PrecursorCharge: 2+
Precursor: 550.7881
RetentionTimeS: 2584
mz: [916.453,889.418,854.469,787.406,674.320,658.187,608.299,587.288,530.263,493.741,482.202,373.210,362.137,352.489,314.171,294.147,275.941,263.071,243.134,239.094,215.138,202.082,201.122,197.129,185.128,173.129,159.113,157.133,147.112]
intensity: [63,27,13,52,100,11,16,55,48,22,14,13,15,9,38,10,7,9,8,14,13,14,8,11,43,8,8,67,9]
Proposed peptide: AIELSGPGGGSR, probability 0.90
Modified residues: none; Bonds covered: 5 of 11; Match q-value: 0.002; From protein: ER membrane protein complex subunit 4 (EMC4, Q5J8M3)
Ion assignments: 530.26 = y6 | 587.29 = y7 +G | 294.15 = y7++ | 674.32 = y8 +S | 787.41 = y9 +L | 916.45 = y10 +E | 185.13 = b2 +AI | 314.17 = b3 +E | 157.13 = a2 | 173.13 = int LS-CO | 201.12 = int LS | 202.08 = int GGS | 215.14 = int IE-CO | 243.13 = int IE

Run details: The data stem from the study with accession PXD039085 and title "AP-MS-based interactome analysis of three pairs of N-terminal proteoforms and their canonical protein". organism=Homo sapiens. Recorded for this sample: strain: HEK293T; material: cells (anti-FLAG pull-down from lysate); treatment: bait PAIP1-FLAG canonical (full-length). The peptides result from digestion with trypsin. How were the spectra acquired? On Q Exactive HF, using HCD.